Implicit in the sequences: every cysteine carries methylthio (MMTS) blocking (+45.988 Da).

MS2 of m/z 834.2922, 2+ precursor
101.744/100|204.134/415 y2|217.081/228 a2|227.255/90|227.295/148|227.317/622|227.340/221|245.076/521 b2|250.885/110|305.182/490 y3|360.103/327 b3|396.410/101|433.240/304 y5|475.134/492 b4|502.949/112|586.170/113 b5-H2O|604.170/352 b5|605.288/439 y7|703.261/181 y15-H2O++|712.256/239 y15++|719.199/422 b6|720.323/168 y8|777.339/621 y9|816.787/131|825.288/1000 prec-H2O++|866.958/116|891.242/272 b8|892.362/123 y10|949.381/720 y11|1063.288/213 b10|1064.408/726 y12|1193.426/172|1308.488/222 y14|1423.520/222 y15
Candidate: DEDDEDGDGDGDGATGK
Confidence in the match: 99%
Alternatives: n/a
Molecular formula: C61H90N18O37
Theoretical neutral mass: 1666.5714 Da
Mass error: -0.9 ppm
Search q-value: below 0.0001
Organism: Homo sapiens
Order not fixed by the main ion series: D1-E2, G11-D12, G13-A14, G16-K17

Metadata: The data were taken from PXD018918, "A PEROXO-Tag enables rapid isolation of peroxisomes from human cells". The sample derives from Homo sapiens. Sample details: strain: HEK293T; material: whole-cell lysate; extract: none (whole-cell digest); pool: Control-PEROXO and HA-PEROXO cells combined, high pH fractionated. For digestion, trypsin was used. The mass spectrometer was Q Exactive HF-X.